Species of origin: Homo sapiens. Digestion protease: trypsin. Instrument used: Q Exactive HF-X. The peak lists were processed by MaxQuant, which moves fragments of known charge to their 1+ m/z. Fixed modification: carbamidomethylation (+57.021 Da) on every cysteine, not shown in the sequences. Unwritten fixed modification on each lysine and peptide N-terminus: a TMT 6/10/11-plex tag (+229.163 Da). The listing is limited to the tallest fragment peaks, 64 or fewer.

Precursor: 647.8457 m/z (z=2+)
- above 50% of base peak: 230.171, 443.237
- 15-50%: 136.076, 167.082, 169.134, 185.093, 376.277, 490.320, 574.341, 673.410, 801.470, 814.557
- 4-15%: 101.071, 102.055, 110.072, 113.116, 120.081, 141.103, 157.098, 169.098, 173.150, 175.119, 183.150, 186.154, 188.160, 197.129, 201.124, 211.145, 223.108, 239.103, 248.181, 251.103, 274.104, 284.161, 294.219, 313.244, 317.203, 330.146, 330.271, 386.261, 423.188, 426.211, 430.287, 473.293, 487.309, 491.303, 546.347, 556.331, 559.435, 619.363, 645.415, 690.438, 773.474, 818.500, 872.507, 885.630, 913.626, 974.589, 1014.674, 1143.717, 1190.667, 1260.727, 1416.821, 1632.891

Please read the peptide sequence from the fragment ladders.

Since the precursor at m/z 647.8457 has charge 2+, its neutral mass is 1293.677 Da.

b ladder as read from the N-terminus, with a proton (1.007) as the base:
b1 317.203: +316.196 = S with the terminal +229.16
b2 430.287: +113.084 = L/I
b3 487.309: +57.022 = G
b4 574.341: +87.032 = S
b5 673.410: +99.069 = V
b6 801.470: +128.060 = Q
b7 872.507: +71.037 = A
Interval from the last b ion to the full peptide (MH+ less H2O): 404.17 = a gap, not read here

Partial sequence: SLGSVQA(404.17 Da). I and L are not distinguished.

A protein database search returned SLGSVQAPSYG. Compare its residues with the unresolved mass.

The gap of 404.17 is PSYG, calculated 404.170.
The peptide's calculated mass is 1293.677 Da.

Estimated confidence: 99%
Fragment matches:
* 101.07 = Imm-Q
* 136.08 = Imm-Y
* 230.17 = cleaved tag
* 239.10 = y2
* 317.20 = b1
* 423.19 = y4
* 430.29 = b2
* 487.31 = b3
* 546.35 = a4
* 556.33 = b4-H2O
* 574.34 = b4
* 645.42 = a5
* 673.41 = b5
* 773.47 = a6
* 801.47 = b6
* 872.51 = b7